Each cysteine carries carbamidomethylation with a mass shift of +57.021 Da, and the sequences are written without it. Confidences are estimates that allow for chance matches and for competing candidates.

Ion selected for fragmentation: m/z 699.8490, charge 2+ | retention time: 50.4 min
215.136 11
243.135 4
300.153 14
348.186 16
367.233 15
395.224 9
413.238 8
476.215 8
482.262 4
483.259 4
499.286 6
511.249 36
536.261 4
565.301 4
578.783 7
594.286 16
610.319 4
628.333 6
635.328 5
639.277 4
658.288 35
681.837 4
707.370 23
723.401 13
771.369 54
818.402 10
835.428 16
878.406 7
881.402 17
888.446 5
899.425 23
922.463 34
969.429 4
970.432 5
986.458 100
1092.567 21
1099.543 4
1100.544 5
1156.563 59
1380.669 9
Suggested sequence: EIGLSQLM[+15.9949]YSNK [very high]
Modifications: oxidation on M8 | Elemental formula: C60H99N15O21S | Theoretical neutral mass: 1397.6861 Da | Share of listed intensity explained: 87% | Observed mass: 1397.683 Da | Order not shown by the fragments: S10-K12
Annotation: y3 = 348.19, y4 = 511.25, y5 = 658.29, y6 = 771.37, y7 = 899.43, y8 = 986.46, y9 = 1099.54, y10 = 1156.56, y10++ = 578.78, y11++ = 635.33, b2 = 243.14, b3 = 300.15, b4 = 413.24, b6 = 628.33, b8 = 888.45, y5-CH4SO = 594.29, y6-CH4SO = 707.37, y7-CH4SO = 835.43, y8-CH4SO = 922.46, y8-NH3 = 969.43, y10-CH4SO = 1092.57, b4-H2O = 395.22, b5-H2O = 482.26, b6-H2O = 610.32, b7-H2O = 723.40, a2 = 215.14, internal-SQLM[+15.9949] = 476.22, y8-NH3 isotope = 970.43, y9 isotope = 1100.54

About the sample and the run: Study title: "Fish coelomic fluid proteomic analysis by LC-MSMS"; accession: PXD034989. Proteins were subjected to digestion with trypsin. Run on timsTOF Pro.